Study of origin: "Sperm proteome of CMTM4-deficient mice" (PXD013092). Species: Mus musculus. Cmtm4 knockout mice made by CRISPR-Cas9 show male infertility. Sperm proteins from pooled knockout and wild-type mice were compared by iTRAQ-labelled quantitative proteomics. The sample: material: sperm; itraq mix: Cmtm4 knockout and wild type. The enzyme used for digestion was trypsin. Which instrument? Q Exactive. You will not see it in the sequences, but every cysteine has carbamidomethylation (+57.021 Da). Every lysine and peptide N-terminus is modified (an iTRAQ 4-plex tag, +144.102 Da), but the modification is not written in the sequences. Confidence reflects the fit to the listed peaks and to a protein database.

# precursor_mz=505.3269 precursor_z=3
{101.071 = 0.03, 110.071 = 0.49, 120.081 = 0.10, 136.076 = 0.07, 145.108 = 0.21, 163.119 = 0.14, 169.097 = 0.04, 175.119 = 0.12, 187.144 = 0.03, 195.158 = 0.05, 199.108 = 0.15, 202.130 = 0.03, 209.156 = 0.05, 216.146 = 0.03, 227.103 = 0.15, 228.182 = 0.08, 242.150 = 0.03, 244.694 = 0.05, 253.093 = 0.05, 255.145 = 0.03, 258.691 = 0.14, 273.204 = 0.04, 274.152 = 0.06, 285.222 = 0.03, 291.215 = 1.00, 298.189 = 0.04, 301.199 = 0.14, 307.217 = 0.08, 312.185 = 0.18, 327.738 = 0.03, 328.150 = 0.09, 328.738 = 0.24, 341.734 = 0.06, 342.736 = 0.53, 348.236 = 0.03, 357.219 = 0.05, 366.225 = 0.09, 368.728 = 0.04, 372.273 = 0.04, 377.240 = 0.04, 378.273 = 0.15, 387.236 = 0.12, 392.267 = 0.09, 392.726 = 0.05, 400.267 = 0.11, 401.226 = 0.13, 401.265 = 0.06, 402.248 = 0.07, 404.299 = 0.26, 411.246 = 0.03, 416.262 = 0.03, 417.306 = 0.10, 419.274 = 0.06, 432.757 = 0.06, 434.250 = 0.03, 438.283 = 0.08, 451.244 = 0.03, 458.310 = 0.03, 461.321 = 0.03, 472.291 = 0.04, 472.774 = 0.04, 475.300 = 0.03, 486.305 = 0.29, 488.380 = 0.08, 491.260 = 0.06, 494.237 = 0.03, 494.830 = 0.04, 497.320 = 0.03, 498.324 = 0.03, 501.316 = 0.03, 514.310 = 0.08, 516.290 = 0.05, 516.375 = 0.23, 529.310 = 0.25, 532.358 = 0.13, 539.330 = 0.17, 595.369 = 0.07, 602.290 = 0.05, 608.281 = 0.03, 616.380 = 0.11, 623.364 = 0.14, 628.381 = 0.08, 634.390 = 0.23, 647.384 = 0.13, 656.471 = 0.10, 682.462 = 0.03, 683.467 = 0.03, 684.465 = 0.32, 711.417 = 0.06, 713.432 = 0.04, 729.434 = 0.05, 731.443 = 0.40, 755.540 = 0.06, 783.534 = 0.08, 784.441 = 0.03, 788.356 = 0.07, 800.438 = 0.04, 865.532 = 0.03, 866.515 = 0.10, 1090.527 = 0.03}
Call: KVPAVPETLK (0.99)
Calculated monoisotopic mass: 1512.9605 Da; Precursor error: -1.1 ppm; Matched intensity: 42%; Cleavages seen: 8 of 9; Protein match: Large ribosomal subunit protein uL30 (Rpl7, P14148); Position in protein: 32-41; Observed mass: 1512.959 Da
Identified fragments: 291.22 (y1), 404.30 (y2), 634.39 (y4), 731.44 (y5), 366.23 (y5^2), 417.31 (b1), 209.16 (b1^2), 516.38 (b2), 258.69 (b2^2), 307.22 (b3^2), 684.47 (b4), 342.74 (b4^2), 783.53 (b5), 392.27 (b5^2), 273.20 (y1-18), 616.38 (y4-18), 713.43 (y5-18), 357.22 (y5-18^2), 488.38 (a2), 656.47 (a4), 755.54 (a5), 328.15 (internal PET), 145.11 (tag ion)